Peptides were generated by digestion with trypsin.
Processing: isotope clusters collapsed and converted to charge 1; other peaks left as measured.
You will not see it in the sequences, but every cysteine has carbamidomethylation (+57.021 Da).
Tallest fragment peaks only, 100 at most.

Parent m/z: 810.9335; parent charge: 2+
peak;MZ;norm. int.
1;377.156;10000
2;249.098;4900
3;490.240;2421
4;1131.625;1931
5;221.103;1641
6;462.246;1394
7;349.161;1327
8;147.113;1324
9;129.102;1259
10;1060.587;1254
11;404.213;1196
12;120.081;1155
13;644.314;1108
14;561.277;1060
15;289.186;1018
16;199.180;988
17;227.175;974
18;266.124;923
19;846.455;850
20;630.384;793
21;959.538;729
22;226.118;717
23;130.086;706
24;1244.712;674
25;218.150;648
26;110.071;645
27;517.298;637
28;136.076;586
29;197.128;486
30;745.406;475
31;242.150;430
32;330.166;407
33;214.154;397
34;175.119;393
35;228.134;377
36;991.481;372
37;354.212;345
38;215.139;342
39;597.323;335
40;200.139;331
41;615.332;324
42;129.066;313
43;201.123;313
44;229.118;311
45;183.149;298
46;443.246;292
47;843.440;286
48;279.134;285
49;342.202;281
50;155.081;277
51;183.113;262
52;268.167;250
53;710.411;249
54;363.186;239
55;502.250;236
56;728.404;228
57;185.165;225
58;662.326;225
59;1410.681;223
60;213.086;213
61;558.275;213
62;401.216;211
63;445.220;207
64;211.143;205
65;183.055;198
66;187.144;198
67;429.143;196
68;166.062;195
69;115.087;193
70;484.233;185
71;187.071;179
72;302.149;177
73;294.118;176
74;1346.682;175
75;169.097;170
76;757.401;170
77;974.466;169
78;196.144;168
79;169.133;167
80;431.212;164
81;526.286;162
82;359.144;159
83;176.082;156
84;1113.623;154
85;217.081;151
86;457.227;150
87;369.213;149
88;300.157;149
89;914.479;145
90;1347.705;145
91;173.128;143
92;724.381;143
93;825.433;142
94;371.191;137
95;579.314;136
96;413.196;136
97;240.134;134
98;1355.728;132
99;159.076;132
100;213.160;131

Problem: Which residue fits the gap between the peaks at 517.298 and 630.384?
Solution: The match is leucine or isoleucine (L/I): gap 113.086, residue mass 113.084.

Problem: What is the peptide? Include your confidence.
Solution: [-17.0265]-QHQIATLTDLLDAAK
Posterior probability: 0.99

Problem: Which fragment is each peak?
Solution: imm(H) at 110.071, y1-H2O at 129.102, y1-NH3 at 130.086, y1 at 147.113, int(DA-CO) at 159.076, int(DA) at 187.071, int(TL-CO) at 187.144, int(TL-H2O) at 197.128, int(LL-CO) at 199.180, y2-H2O at 200.139, y2-NH3 at 201.123, int(QI-CO) at 214.154, int(TL) at 215.139, int(TD) at 217.081, y2 at 218.150, a2 at 221.103, int(LL) at 227.175, int(DL) at 229.118, int(QI) at 242.150, b2 at 249.098, int(HQ) at 266.124, y3 at 289.186, int(LDA) at 300.157, int(LTD) at 330.166, int(DLL) at 342.202, a3 at 349.161, b3-H2O at 359.144, int(LDAA) at 371.191, b3 at 377.156, y4 at 404.213, int(TLTD) at 431.212, int(LTDL) at 443.246, int(DLLD) at 457.227, a4 at 462.246, b4 at 490.240, y5 at 517.298, b5 at 561.277, y6 at 630.384, b6-H2O at 644.314, b6 at 662.326, y7 at 745.406, b7-H2O at 757.401, y8 at 846.455, y9 at 959.538, b9 at 991.481, y10 at 1060.587, y11-H2O at 1113.623, y11 at 1131.625, y12 at 1244.712, y13-NH3 at 1355.728

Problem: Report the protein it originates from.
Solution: Uncharacterized protein LOC118275215 isoform X1 (LOC118275215, A0A9R0DT27, Spodoptera frugiperda), residues 669 to 683; number of other genes with the same peptide: 2.

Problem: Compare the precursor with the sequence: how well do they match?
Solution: Error +0.3 ppm vs. calculated m/z 810.9332.

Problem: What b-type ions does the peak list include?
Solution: b2, b3, b4, b5, b6 and b9.